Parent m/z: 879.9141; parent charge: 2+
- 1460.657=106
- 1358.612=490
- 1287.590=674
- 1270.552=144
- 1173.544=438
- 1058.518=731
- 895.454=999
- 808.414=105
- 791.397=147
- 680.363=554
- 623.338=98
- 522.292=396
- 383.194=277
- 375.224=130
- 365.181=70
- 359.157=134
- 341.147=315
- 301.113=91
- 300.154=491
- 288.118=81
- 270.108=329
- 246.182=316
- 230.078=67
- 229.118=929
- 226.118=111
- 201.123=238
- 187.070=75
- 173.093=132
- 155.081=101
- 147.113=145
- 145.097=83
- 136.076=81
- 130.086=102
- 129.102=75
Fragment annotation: 147.113 (y1 +K) | 246.182 (y2 +V) | 375.224 (y3 +E) | 522.292 (y4 +F) | 623.338 (y5 +T) | 680.363 (y6 +G) | 808.414 (y7 +Q) | 895.454 (y8 +S) | 1058.518 (y9 +Y) | 1173.544 (y10 +D) | 1287.590 (y11 +N) | 1358.612 (y12 +A) | 229.118 (b2 +LD) | 300.154 (b3 +A) | 129.102 (y1-H2O) | 130.086 (y1-NH3) | 791.397 (y7-NH3) | 1270.552 (y11-NH3) | 383.194 (b4-H2O) | 201.123 (a2) | 145.097 (int AT-CO) | 155.081 (int AT-H2O) | 173.093 (int AT) | 187.070 (int DA) | 230.078 (int ND) | 270.108 (int DAT-H2O) | 288.118 (int DAT) | 301.113 (int AND) | 359.157 (int DATA) | 136.076 (immonium Y)
First choice: LDATANDYSQGTFEVK
Assignment confidence: 99%
PTMs: none
Precursor error: +1.6 ppm
Matched intensity: 93%
Bond coverage: 14 of 15
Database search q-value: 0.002

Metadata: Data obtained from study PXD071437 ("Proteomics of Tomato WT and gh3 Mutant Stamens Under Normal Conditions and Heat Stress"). In terms of species, the sample is from Solanum lycopersicum. Sample conditions: strain: Micro-Tom; material: stamens from 10 mm floral buds. Peptides were generated by digestion with trypsin. Data were collected on Q Exactive.